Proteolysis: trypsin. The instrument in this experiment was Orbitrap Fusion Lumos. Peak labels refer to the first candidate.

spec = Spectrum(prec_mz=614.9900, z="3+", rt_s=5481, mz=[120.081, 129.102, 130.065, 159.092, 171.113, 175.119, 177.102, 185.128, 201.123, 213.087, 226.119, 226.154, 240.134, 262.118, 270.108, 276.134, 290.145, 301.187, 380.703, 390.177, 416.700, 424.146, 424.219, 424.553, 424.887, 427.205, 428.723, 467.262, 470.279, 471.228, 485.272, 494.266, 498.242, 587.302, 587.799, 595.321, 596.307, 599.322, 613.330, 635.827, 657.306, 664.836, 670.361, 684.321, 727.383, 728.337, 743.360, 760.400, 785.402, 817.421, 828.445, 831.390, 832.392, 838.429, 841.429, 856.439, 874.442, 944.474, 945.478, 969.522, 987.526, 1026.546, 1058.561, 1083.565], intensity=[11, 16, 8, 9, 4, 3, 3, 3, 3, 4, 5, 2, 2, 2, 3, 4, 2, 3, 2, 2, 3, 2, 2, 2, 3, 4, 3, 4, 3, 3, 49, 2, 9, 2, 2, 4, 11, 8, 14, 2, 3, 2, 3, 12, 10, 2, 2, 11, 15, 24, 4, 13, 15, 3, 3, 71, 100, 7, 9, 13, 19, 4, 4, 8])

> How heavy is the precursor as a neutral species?
1841.948 Da; that is (m/z − 1.00728) times 3.

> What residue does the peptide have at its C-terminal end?
Lysine, symbol K.

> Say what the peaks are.
874.442	y9
856.439	b7
485.272	y5
817.421	y8
987.526	y10
129.102	y1-H2O
785.402	b6
613.330	y6
969.522	b8
120.081	Imm-F
596.307	y6-NH3
760.400	y7
159.092	Imm-W
1083.565	b10
599.322	b5
226.119	int(QP)
1058.561	y11
276.134	int(FQ)
595.321	y6-H2O
1026.546	b9
828.445	a7
171.113	int(LG)
467.262	y5-H2O
301.187	y3
185.128	int(AL)
470.279	b4
428.723	b7^2
838.429	b7-H2O
471.228	int(PMIE)
657.306	int(PMIEW)
390.177	int(GGFQ)
380.703	y7^2
226.154	b2
262.118	int(GGF)
494.266	y10^2

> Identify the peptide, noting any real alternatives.
KPMIEWALGGFQPSGPK
Est. probability: 0.99